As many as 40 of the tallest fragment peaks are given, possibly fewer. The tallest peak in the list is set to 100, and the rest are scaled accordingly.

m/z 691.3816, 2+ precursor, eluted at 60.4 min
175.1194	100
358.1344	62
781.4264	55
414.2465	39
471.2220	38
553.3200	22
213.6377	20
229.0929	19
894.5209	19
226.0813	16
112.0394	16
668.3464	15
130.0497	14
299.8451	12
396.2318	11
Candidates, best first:
  [Acetyl]-SNNLLLDRPAAR 90%
Modified residues: acetylation on the N-terminus
Elemental formula: C58H100N20O19
Theoretical neutral mass: 1380.7474 Da
Share of listed intensity explained: 87%
Bond coverage: 5 of 11
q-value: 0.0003
Ions assigned:
175.1194	100 y1
358.1344	62 b3
781.4264	55 y7-NH3
414.2465	39 y4
471.2220	38 b4
553.3200	22 y5-NH3
213.6377	20 ?
229.0929	19 internal-NN
894.5209	19 y8-NH3
226.0813	16 b2-H2O
112.0394	16 ?
668.3464	15 y6-NH3
130.0497	14 b1
299.8451	12 ?
396.2318	11 ?

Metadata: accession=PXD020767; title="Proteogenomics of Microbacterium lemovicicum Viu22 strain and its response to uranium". Sample: Microbacterium sp. LEw-1055. The sample: strain: Viu22. Digestion protease: trypsin. The instrument used was Q Exactive HF.